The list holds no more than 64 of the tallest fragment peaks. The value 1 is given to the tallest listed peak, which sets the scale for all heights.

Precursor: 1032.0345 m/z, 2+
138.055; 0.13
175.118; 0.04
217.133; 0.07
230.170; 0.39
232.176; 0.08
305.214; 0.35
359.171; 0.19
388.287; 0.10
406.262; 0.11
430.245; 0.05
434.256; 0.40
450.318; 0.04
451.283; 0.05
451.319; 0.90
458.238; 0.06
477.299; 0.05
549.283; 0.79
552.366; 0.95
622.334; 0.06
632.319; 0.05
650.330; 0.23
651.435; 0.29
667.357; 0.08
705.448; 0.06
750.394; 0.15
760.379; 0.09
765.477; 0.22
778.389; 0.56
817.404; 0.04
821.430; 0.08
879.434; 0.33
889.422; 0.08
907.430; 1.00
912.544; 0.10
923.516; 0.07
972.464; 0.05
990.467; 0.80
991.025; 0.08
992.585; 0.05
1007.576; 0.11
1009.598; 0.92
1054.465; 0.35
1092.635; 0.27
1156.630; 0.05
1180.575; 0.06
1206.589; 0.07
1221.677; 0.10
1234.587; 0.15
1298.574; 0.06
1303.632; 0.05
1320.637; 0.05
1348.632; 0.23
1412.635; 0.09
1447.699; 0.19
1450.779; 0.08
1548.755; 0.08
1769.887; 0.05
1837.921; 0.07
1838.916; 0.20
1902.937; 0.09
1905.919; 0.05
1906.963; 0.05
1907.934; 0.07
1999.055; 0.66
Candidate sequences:
1. (+304.21)-EDTQEM(+15.99)PFNVTK(+304.21) [99%]
Modifications: a TMTpro tag on the N-terminus, oxidation on M6 and a TMTpro tag on K12
Formula: C77[13C]14H145N17[15N]4O30S
Calculated monoisotopic mass: 2062.0538 Da
Precursor error: +0.3 ppm
Explained intensity: 77%
Cleavages seen: 11 of 11
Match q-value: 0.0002
Organism: Mus musculus
Neutral mass: 2062.054 Da
Order not shown by the fragments: none
Labelled peaks:
y1 +K(+304.21): 451.319
y2 +T: 552.366
y3 +V: 651.435
y4 +N: 765.477
y5 +F: 912.544
y6 +P: 1009.598
y7 +M(+15.99): 1156.630
b1 +(+304.21)-E: 434.256
b2 +D: 549.283
b3 +T: 650.330
b4 +Q: 778.389
b5 +E: 907.430
b6 +M(+15.99): 1054.465
b8 +PF: 1298.574
b9 +N: 1412.635
y7-CH4SO: 1092.635
y8-CH4SO: 1221.677
y10-CH4SO: 1450.779
b3-H2O: 632.319
b4-H2O: 760.379
b5-H2O: 889.422
b6-CH4SO: 990.467
b8-CH4SO: 1234.587
b9-CH4SO: 1348.632
b10-CH4SO: 1447.699
b11-CH4SO: 1548.755
a1: 406.262
a3: 622.334
a4: 750.394
a5: 879.434
int PFN: 359.171
int PFNV: 458.238
tag ion: 305.214

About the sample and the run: The sample under study is from Mus musculus. The sample: strain: C57BL/6J; genotype: wild type; mixed in run: ages 6, 15, 24 and 30 months. Proteolysis: trypsin. MS/MS acquired on Orbitrap Fusion Lumos.